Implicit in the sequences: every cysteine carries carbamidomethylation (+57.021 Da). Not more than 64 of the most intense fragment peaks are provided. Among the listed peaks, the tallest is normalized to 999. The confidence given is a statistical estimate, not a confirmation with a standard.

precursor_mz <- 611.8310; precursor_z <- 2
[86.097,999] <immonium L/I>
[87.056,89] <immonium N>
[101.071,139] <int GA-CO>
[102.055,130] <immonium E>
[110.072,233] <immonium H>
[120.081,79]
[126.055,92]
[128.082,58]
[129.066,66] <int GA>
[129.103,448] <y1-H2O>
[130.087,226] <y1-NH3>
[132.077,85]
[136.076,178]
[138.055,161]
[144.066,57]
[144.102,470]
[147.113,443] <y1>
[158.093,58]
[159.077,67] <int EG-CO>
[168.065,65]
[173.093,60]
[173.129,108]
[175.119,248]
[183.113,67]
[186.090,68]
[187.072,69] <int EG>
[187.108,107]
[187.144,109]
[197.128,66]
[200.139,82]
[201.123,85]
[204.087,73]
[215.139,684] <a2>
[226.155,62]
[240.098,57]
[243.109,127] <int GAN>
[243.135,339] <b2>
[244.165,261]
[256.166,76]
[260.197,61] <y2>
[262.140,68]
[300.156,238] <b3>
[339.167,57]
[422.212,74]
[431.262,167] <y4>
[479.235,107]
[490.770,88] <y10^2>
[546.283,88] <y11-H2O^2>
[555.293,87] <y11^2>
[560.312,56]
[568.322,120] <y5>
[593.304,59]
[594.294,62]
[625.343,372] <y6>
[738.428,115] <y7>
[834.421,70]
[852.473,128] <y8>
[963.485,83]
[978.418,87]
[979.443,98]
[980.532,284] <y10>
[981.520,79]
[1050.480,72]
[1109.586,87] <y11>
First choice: IEGANIGHGNIK (prob. 0.99)
Mods: none; Formula: C52H87N17O17; Protein: Integrin alpha pat-2 (pat-2, P34446); Protein positions: 427-438; Neutral mass: 1221.647 Da; Order not shown by the fragments: G9-N10

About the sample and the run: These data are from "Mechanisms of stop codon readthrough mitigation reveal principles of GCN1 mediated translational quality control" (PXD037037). Organisms in this study: Caenorhabditis elegans and Homo sapiens. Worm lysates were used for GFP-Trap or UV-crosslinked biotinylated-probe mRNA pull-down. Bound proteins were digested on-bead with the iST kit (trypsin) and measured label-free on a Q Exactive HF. The proteins were cleaved with trypsin. How were the spectra acquired? On Q Exactive HF, using HCD.